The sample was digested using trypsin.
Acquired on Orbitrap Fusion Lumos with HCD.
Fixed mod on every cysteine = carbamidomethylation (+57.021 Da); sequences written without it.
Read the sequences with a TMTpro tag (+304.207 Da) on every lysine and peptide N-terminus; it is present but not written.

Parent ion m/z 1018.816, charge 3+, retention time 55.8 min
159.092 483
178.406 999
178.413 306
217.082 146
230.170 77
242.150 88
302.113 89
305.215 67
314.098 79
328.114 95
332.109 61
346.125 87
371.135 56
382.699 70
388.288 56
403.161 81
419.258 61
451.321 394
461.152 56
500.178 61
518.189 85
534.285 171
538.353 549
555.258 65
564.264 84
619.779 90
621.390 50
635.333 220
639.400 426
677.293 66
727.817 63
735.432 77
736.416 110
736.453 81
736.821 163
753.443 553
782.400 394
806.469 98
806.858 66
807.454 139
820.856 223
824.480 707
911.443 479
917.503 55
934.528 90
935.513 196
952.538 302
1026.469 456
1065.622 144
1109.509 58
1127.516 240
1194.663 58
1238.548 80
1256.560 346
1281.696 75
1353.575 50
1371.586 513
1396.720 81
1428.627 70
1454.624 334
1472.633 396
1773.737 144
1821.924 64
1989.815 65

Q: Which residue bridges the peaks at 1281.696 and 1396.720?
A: Subtraction gives 115.024, which matches the residue mass of aspartate (D) (115.027).

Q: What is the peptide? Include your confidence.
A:
* NDTFEDTEDTWDSELQANTSK	high, 99%

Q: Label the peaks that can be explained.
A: y1 = 451.321 | y2 = 538.353 | y3 = 639.400 | y4 = 753.443 | y5 = 824.480 | y6 = 952.538 | y7 = 1065.622 | y8 = 1194.663 | y9 = 1281.696 | y10 = 1396.720 | b1 = 419.258 | b2 = 534.285 | b3 = 635.333 | b4 = 782.400 | b5 = 911.443 | b6 = 1026.469 | b7 = 1127.516 | b8 = 1256.560 | b9 = 1371.586 | b10 = 1472.633 | b12 = 1773.737 | b14 = 1989.815 | y3-H2O = 621.390 | y4-H2O = 735.432 | y4-NH3 = 736.416 | y5-H2O = 806.469 | y5-NH3 = 807.454 | y6-H2O = 934.528 | y6-NH3 = 935.513 | b7-H2O = 1109.509 | b8-H2O = 1238.548 | b9-H2O = 1353.575 | b10-H2O = 1454.624 | int(DT) = 217.082 | int(LQ) = 242.150 | int(WD) = 302.113 | int(DSE-H2O) = 314.098 | int(EDT-H2O) = 328.114 | int(DSE) = 332.109 | int(EDT) = 346.125 | int(DTW) = 403.161 | int(DTED) = 461.152 | int(DTWD) = 518.189 | imm(W) = 159.092 | intact tag = 305.215

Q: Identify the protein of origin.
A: Very large A-kinase anchor protein (CRYBG3, Q68DQ2), residues 1322 to 1342.

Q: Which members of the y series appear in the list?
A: y1, y2, y3, y4, y5, y6, y7, y8, y9 and y10.